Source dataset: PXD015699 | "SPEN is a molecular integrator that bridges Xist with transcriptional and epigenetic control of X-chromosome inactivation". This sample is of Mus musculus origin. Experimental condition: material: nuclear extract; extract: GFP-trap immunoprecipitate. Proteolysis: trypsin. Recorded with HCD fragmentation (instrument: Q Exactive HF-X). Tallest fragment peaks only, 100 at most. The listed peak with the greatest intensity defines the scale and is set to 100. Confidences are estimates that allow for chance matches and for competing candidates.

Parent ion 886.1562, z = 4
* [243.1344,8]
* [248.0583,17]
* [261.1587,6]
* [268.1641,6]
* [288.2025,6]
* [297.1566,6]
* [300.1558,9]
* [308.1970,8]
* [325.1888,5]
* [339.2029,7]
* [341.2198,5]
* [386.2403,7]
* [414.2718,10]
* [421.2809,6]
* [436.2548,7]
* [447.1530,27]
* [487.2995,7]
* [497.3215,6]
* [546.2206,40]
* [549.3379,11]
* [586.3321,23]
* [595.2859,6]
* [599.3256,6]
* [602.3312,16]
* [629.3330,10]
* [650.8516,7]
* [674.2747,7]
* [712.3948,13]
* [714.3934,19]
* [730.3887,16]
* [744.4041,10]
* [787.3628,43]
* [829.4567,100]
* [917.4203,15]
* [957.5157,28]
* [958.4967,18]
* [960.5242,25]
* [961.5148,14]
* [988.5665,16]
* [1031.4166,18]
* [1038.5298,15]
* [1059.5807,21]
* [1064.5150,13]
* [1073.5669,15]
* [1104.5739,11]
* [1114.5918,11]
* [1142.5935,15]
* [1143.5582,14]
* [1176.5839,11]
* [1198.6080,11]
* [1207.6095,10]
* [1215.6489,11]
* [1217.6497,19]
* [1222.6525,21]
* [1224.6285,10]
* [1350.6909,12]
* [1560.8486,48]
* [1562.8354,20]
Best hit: ITPFNLQEEMEEGHFDADGNYFLNQDAQIR 0.60
Neutral mass: 3540.596 Da
Labelled peaks: y2 288.2025, y4 487.2995, y5 602.3312, y6 730.3887, y8 957.5157, y9 1104.5739